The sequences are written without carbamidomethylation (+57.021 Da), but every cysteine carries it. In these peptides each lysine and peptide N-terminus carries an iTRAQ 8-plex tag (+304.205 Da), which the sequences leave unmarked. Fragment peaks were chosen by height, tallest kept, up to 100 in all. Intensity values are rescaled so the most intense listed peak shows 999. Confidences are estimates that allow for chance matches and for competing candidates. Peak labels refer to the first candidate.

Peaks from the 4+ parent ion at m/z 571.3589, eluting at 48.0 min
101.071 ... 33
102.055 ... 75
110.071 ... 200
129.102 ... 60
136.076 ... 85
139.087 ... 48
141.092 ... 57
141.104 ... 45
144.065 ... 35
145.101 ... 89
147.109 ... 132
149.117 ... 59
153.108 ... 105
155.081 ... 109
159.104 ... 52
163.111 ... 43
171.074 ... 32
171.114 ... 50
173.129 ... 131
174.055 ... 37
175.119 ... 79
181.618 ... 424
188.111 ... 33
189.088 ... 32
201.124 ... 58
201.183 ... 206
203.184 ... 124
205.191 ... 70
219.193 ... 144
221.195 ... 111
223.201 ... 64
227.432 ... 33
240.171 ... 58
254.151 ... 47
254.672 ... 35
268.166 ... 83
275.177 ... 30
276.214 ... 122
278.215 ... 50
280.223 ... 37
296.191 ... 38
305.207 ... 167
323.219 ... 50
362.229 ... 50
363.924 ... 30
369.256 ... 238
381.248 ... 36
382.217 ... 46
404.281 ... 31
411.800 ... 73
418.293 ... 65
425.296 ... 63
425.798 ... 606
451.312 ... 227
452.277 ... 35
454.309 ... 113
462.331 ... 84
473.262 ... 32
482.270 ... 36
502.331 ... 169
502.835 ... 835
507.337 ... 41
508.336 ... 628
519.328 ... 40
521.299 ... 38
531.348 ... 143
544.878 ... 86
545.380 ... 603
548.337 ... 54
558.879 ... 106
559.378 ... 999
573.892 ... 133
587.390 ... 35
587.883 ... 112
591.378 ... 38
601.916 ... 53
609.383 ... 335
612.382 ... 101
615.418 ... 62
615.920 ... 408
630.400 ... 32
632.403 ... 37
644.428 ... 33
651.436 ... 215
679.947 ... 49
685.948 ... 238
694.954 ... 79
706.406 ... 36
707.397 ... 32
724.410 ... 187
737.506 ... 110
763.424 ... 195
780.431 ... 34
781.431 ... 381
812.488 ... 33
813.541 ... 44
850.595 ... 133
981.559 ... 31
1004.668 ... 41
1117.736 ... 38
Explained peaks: nothing assigned
Putative peptide: unidentified
Measured neutral mass: 2281.406 Da

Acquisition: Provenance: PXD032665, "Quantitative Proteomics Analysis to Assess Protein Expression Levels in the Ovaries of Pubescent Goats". Sample species: Capra hircus. Sample conditions: strain: Anhui white goat; material: ovary; itraq mix: prepubertal and pubertal ovaries. Protease: trypsin. Mass spectrometer used: Q Exactive HF.